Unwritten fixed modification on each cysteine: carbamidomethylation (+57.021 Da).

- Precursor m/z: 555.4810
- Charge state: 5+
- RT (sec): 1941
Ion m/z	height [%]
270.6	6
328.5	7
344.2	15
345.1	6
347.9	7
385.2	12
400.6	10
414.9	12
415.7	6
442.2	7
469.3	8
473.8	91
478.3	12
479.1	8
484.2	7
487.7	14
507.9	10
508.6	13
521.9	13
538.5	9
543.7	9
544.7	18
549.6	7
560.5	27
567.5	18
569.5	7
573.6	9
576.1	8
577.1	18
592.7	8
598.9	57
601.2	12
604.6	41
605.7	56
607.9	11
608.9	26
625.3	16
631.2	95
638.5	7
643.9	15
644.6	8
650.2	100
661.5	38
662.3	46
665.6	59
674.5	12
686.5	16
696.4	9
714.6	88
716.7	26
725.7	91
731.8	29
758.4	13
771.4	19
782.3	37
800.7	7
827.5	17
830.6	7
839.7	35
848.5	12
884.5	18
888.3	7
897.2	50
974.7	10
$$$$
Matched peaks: [(731.8, "y(6)"), (507.9, "y(9)^2+ +GEP"), (661.5, "y(12)^2+ +LGH"), (725.7, "y(13)^2+ +Q"), (484.2, "y(13)^3+"), (782.3, "y(14)^2+ +I"), (839.7, "y(15)^2+ +D"), (897.2, "y(16)^2+ +D"), (567.5, "b(6)"), (714.6, "b(7) +F"), (827.5, "b(8) +L"), (884.5, "b(9) +G"), (830.6, "y(15)-H2O^2+"), (696.4, "b(7)-H2O")]
Candidate peptides:
#1 LGGHAMFLGPDDIQLGHGEPLRDTAR | very strong
Modified residues: none | Mass error: -2.9 ppm | Share of listed intensity explained: 30% | Cleavages seen: 11 of 25 | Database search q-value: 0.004 | Stretches of unproven order: L1-M6, L15-H17, G18-P20, L21-R26

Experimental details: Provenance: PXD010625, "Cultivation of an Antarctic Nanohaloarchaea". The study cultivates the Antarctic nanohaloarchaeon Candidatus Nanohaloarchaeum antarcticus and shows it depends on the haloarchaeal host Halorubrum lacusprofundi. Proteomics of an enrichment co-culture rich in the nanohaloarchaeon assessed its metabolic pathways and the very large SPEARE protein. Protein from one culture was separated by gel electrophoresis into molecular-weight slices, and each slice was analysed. Conditions of this sample: run type: fraction series; organism: Candidatus Nanohaloarchaeum antarcticus with Halorubrum lacusprofundi (enrichment co-culture); material: cells (whole cell protein extract); extract: SDS-PAGE gel slice, in-gel trypsin digest; fraction: gel slice below 52 kDa. The protease here was trypsin. These spectra were measured on Orbitrap Fusion Lumos. Fragments were measured at unit resolution, so match them within 0.5 m/z.